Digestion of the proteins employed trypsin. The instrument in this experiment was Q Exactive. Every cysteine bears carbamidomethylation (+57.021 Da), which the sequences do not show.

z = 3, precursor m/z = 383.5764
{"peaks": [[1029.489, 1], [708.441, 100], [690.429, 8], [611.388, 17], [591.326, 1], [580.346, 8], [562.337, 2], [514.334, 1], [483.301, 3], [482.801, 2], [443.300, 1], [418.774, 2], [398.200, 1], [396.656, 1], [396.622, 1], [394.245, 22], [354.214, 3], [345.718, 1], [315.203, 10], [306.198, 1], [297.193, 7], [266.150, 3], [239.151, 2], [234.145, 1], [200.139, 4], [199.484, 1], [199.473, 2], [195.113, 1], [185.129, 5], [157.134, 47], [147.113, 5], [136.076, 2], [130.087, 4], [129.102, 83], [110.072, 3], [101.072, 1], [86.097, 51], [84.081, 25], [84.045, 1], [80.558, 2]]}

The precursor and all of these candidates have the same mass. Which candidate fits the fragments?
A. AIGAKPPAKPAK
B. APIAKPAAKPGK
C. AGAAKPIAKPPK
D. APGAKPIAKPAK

Choice A (AIGAKPPAKPAK).

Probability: 0.99
What each peak is:
y1	147.113
y3	315.203
y4	443.300
y5	514.334
y6	611.388
y6++	306.198
y7	708.441
y8++	418.774
y10++	482.801
b2	185.129
y1-H2O	129.102
y1-NH3	130.087
y2-H2O	200.139
y3-H2O	297.193
a2	157.134
int(PP)	195.113
int(PPA)	266.150
int(GAKP)	354.214
int(AKPP)	394.245
int(PPAKPA)	562.337
immonium K-NH3	84.081
immonium L/I	86.097